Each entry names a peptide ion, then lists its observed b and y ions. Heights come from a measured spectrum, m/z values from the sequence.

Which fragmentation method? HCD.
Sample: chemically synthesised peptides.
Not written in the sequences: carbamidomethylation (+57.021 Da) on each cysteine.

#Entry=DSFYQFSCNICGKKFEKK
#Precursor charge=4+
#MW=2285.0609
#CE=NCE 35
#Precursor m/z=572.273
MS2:
147.113/1.000 y1+
203.066/0.390 b2+
275.208/0.441 y2+
276.163/0.102 y4++
350.135/0.288 b3+
404.250/0.068 y3+
432.769/0.051 y7++
471.244/0.051 y11+++
500.255/0.085 y12+++
512.784/0.254 y8++
551.319/0.966 y4+
569.326/0.153 y9++
626.348/0.322 y10++
641.257/0.051 b5+
646.318/0.051 y15+++
679.414/0.102 y5+
706.363/0.458 y11++
749.879/0.661 y12++
823.413/0.559 y13++
864.530/0.085 y7+
887.442/0.136 y14++
1024.561/0.153 y8+
$$$$

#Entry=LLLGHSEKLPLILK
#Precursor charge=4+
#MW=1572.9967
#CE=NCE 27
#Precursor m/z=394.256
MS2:
147.113/0.230 y1+
227.175/0.300 b2+
260.197/0.260 y2+
292.213/0.550 y5++
348.755/0.050 y6++
373.281/0.180 y3+
393.248/0.100 y10+++
412.255/0.080 y11+++
412.802/0.020 y7++
439.758/0.090 b8++
449.950/0.410 y12+++
486.365/0.140 y4+
487.645/0.160 y13+++
520.839/0.080 y9++
544.827/0.170 b10++
583.418/1.000 y5+
589.369/0.120 y10++
601.369/0.090 b11++
617.880/0.850 y11++
674.422/0.460 y12++
696.502/0.110 y6+
824.597/0.050 y7+
878.509/0.060 b8+
953.639/0.020 y8+
1040.671/0.100 y9+
1088.646/0.050 b10+
$$$$

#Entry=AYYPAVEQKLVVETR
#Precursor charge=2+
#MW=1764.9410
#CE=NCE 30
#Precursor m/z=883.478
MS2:
175.119/0.040 y1+
235.108/0.250 b2+
276.167/0.160 y2+
398.171/0.070 b3+
405.209/0.070 y3+
495.224/0.010 b4+
504.278/0.090 y4+
566.261/0.020 b5+
600.851/0.040 y10++
603.346/0.080 y5+
665.329/0.020 b6+
684.896/1.000 y12++
716.430/0.120 y6+
766.428/0.390 y13++
844.525/0.080 y7+
972.584/0.130 y8+
1101.626/0.230 y9+
1200.695/0.090 y10+
1271.732/0.060 y11+
1368.785/0.380 y12+
$$$$

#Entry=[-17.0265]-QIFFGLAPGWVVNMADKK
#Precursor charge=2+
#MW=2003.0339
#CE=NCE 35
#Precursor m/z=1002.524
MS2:
147.113/0.130 y1+
275.208/0.100 y2+
372.192/0.380 b3+
390.235/0.050 y3+
461.272/0.080 y4+
519.260/0.380 b4+
576.282/1.000 b5+
592.312/0.040 y5+
622.826/0.140 y11++
658.345/0.040 y12++
689.366/0.120 b6+
706.355/0.170 y6+
805.424/0.180 y7+
904.492/0.100 y8+
1147.593/0.110 y10+
1244.646/0.720 y11+
1315.683/0.160 y12+
1485.788/0.090 y14+
$$$$

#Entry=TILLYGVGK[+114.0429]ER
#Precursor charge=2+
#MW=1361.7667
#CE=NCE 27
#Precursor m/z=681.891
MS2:
175.119/0.030 y1+
215.139/0.450 b2+
304.162/0.040 y2+
328.223/0.590 b3+
441.307/0.180 b4+
461.741/0.120 y7++
518.283/0.050 y8++
546.299/0.050 y3+
574.825/0.180 y9++
603.321/0.360 y4+
661.392/0.020 b6+
702.389/0.140 y5+
759.411/0.880 y6+
922.474/1.000 y7+
1035.558/0.450 y8+
1148.642/0.370 y9+
$$$$

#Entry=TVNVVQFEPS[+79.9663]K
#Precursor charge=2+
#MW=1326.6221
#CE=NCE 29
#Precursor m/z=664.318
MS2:
147.113/0.220 y1+
201.123/1.000 b2+
315.166/0.570 b3+
411.164/0.290 y3+
414.235/0.310 b4+
513.303/0.050 b5+
687.275/0.100 y5+
815.333/0.050 y6+
914.402/0.330 y7+
1013.470/0.140 y8+
1014.525/0.060 b9+
1127.513/0.330 y9+
$$$$